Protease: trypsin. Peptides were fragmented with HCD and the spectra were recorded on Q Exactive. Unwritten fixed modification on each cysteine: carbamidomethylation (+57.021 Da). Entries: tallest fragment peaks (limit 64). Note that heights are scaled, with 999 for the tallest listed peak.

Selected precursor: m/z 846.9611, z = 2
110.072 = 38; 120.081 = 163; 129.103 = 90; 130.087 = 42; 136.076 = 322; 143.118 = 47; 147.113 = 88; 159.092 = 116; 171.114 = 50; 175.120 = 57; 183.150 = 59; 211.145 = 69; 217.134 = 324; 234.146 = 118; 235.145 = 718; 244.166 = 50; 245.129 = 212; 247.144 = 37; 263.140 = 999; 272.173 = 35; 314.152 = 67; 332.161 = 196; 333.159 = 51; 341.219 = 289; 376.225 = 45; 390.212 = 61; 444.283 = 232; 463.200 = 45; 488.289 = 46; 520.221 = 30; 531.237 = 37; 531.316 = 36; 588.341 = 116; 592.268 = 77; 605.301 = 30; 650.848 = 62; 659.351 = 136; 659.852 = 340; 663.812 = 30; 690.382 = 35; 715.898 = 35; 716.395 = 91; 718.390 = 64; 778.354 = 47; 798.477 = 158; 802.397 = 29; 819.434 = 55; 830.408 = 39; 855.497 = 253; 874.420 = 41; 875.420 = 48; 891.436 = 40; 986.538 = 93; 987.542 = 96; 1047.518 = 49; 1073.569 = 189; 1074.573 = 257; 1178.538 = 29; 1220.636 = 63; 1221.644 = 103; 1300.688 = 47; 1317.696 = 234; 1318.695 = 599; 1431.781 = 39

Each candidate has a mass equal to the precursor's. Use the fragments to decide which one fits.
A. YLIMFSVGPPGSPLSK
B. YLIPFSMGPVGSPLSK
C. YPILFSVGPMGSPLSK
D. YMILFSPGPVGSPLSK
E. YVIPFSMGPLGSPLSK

Candidate E.

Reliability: 99%
Matched peaks:
263.140	b2
235.145	a2
136.076	Y immonium
855.497	y9
1317.696	y13
444.283	y4
245.129	b2-H2O
332.161	internal-PFS
1073.569	y11
120.081	F immonium
798.477	y8
659.351	y13(2+)
234.146	y2
588.341	y6
987.542	y10 M+1
986.538	y10
129.103	y1-H2O
147.113	y1
211.145	internal-IP
314.152	internal-PFS-H2O
1220.636	y12
183.150	internal-IP-CO
171.114	internal-LG
143.118	internal-LG-CO
376.225	b3
463.200	internal-PFSM
130.087	y1-NH3
531.316	y5
715.898	y14(2+)
520.221	internal-PFSMG